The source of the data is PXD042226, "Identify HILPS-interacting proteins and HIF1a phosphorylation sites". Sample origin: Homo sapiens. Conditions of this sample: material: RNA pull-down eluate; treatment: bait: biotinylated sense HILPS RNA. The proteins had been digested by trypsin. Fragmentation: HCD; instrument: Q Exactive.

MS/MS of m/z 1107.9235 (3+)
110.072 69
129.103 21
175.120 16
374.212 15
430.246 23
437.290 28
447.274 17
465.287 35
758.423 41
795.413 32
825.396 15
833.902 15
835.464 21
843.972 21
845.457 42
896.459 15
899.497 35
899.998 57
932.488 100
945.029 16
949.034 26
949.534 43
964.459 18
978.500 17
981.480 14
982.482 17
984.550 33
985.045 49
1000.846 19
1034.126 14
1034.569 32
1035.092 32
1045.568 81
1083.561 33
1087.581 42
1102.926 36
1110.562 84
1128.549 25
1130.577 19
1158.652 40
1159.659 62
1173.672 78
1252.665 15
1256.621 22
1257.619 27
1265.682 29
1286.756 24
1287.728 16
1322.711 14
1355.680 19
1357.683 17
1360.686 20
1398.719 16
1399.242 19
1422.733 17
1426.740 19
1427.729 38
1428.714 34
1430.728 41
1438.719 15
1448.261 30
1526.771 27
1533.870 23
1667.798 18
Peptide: LKEREEFLIPIYHQVAVQFADLHDTPGR - probable, 90%
Modified residues: none | Elemental formula: C152H233N41O43 | Error: +5.4 ppm | Matched intensity: 29% | Bond coverage: 11 of 27 | Observed mass: 3320.749 Da | Order not fixed by the main ion series: L1-F7, P10-V15, A20-D21, L22-D24, T25-G27
Ion assignments: b7 (932.488), b8 (1045.568), Imm-H (110.072), b9 (1158.652), y7 (795.413), y11 M+1 (1257.619), y10 (1128.549), y4 (430.246), y11 (1256.621), y13 (1426.740), y12 (1355.680), y20-NH3²⁺ (1130.577), y9-NH3 (964.459), y9 M+1 (982.482), y1 (175.120), int. PIY (374.212), y9 (981.480)